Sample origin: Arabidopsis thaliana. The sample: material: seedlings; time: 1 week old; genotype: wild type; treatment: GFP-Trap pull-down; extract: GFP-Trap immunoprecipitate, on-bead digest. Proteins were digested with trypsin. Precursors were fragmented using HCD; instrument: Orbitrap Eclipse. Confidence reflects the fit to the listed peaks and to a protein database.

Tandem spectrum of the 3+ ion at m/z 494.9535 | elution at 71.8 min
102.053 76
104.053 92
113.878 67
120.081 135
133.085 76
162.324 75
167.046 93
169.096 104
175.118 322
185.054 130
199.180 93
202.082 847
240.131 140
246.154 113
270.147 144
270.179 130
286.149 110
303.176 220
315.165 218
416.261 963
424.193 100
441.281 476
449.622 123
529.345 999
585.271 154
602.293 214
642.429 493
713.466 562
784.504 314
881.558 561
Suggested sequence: SNIVGMPAALLLQR
Match confidence: very high
Calculated monoisotopic mass: 1481.8388 Da; Precursor error: -0.1 ppm; Explained intensity: 85%; Precursor neutral mass: 1481.839 Da
Annotation: y(1)+ 175.118, y(2)+ 303.176, y(3)+ 416.261, y(4)+ 529.345, y(5)+ 642.429, y(6)+ 713.466, y(7)+ 784.504, y(8)+ 881.558, y(8)++ 441.281, b(2)+ 202.082, b(3)+ 315.165, b(6)+ 602.293, y(2)-NH3+ 286.149, b(2)-NH3+ 185.054, b(6)-NH3+ 585.271, internal PA 169.096, internal IVG 270.179, imm(M) 104.053